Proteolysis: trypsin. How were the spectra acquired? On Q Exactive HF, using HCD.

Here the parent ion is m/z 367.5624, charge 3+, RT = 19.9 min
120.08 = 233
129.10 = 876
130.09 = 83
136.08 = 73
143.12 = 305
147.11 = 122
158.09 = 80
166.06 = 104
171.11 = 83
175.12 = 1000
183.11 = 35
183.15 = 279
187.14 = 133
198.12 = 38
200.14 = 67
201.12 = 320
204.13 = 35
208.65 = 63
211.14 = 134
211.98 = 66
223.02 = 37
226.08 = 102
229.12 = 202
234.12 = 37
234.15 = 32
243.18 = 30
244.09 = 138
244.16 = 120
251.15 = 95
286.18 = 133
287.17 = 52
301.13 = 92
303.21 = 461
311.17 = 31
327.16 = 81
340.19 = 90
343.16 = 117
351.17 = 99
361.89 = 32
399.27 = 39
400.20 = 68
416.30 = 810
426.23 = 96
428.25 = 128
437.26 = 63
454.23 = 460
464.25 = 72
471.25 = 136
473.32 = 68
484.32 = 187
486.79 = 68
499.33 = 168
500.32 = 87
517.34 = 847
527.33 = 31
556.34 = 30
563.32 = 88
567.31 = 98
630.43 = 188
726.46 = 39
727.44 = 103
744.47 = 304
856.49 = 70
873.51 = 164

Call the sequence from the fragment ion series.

The precursor at m/z 367.5624 with charge 3+ has a neutral mass of 1099.665 Da.

Stepping through the y ions from the C-terminus, beginning from water plus a proton (19.018):
y1 175.12: +156.10 = R
y2 303.21: +128.09 = K
y3 416.30: +113.09 = L/I
y4 517.34: +101.04 = T
y5 630.43: +113.09 = L/I
y6 744.47: +114.04 = N
y7 873.51: +129.04 = E
From the last y ion to the whole peptide (MH+): 227.16 = possibly K + V

These singly charged ions give only part of the sequence: [gap 227.16]ENLTLKR. Any L could be I.

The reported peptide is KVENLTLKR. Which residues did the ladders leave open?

KV weighs 227.163, for the gap of 227.16.
Peptide mass: 1099.671 Da (calculated).

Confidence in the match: firm, 99%
Assigned peaks:
m/z 175.12: y1
m/z 517.34: y4
m/z 416.30: y3
m/z 303.21: y2
m/z 454.23: b4-17
m/z 201.12: VE-28 internal
m/z 744.47: y6
m/z 229.12: VE internal
m/z 630.43: y5
m/z 499.33: y4-18
m/z 873.51: y7
m/z 244.09: EN internal
m/z 471.25: b4
m/z 211.14: b2-17
m/z 286.18: y2-17
m/z 428.25: y7-18(2+)
m/z 343.16: VEN internal
m/z 727.44: y6-17
m/z 226.08: EN-18 internal
m/z 567.31: b5-17
m/z 340.19: b3-17
m/z 500.32: y4-17
m/z 158.09: y1-17
m/z 856.49: y7-17
m/z 486.79: y8(2+)
m/z 200.14: y3-17(2+)
m/z 208.65: y3(2+)
m/z 437.26: y7(2+)
m/z 399.27: y3-17
m/z 726.46: y6-18
m/z 361.89: p-17(3+)